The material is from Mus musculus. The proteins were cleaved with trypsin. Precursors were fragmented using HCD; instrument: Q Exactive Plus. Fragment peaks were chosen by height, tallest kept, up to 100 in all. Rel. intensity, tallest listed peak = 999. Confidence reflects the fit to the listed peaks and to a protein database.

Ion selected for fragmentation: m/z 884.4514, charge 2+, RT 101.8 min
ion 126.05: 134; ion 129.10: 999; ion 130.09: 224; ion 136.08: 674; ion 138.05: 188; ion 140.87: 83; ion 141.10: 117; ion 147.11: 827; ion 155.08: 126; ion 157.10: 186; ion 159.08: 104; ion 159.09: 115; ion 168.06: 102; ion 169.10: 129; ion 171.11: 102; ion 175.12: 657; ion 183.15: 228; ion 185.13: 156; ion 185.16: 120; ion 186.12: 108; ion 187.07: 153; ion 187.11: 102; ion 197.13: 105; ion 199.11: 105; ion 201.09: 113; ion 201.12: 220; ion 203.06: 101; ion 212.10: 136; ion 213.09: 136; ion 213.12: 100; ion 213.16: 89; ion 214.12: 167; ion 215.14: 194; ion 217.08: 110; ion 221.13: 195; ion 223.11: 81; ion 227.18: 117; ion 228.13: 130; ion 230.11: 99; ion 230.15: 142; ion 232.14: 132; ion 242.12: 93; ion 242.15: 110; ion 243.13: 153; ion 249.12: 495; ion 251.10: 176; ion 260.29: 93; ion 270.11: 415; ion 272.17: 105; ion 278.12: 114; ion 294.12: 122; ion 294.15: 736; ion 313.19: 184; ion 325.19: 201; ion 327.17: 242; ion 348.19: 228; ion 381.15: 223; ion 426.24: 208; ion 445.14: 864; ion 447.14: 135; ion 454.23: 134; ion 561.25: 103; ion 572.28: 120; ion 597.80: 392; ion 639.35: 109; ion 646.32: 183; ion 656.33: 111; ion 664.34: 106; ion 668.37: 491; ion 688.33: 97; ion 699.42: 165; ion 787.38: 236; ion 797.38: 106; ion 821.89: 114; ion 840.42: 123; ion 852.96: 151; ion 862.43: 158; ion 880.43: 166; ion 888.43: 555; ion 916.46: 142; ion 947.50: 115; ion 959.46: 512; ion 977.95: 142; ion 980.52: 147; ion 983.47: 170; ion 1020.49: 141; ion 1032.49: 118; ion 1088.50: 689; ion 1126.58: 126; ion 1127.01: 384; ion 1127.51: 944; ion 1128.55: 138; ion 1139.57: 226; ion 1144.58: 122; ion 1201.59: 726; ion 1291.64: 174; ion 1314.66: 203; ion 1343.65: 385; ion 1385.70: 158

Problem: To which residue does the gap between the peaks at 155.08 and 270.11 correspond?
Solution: Taking the difference yields 115.03, in agreement with aspartate (D), residue mass 115.03.

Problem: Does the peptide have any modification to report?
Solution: No, none to report.

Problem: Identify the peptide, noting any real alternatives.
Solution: GPDLALLEATGGAAGGGGAGR [99%]

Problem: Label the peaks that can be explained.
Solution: 155.08 is b2 | 175.12 is y1 | 212.10 is int ATG-18 | 230.11 is int ATG | 232.14 is y2 | 242.12 is a3 | 270.11 is b3 | 454.23 is b5 | 787.38 is y11 | 888.43 is y12 | 959.46 is y13 | 1088.50 is y14 | 1201.59 is y15 | 1385.70 is y17

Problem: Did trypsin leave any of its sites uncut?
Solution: No missed cleavages.

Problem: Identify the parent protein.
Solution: BTB/POZ domain-containing adapter for CUL3-mediated RhoA degradation protein 1 (Kctd13, Q8BGV7), residues 274 to 294.

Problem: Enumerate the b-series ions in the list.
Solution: b2, b3 and b5.

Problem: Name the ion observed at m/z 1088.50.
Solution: m/z 1088.50 is identified as y14, representing the last 14 residues (EATGGAAGGGGAGR), charge 1+.